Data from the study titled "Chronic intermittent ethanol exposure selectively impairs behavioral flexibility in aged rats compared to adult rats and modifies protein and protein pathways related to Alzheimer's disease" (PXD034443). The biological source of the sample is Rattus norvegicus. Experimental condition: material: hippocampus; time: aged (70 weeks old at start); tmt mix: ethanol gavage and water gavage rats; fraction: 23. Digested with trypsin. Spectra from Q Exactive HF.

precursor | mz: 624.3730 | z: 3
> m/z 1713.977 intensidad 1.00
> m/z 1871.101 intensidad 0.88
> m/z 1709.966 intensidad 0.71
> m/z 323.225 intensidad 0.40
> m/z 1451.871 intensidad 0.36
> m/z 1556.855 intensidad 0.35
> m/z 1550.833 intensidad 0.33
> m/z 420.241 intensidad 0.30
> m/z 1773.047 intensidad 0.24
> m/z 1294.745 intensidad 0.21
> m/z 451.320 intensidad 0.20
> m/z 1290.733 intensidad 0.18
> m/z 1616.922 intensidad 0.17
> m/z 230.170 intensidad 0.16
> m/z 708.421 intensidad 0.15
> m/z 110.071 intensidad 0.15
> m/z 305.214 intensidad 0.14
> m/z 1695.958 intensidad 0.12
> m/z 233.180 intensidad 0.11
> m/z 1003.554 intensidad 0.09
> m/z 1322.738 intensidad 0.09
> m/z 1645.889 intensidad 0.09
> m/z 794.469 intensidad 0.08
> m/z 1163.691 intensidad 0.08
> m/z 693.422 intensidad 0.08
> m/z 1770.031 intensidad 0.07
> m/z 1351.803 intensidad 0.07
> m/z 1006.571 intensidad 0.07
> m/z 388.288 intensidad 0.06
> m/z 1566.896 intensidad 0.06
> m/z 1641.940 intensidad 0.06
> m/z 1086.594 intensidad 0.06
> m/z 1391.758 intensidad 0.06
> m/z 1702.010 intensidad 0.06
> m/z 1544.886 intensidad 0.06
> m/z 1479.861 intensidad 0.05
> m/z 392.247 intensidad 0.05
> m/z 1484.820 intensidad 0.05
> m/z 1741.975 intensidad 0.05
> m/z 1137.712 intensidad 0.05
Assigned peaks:
* 1871.101 = precursor+
* 1451.871 = y_8+
* 420.241 = b_1+
* 451.320 = y_1+
* 708.421 = y_4+
* 305.214 = tag ion
* 1163.691 = b_5+
* 392.247 = a_1+
Sequences that fit: {"(tmtpro)-DPVK(tmtpro)DGEAK(tmtpro)": 0.90}
Molecular formula: C64[13C]21H142N14[15N]6O25
Calculated mass: 1870.0982 Da
Precursor error: -0.5 ppm
Backbone bonds with an ion: 3 of 8
Organism: Rattus norvegicus
Precursor neutral mass: 1870.097 Da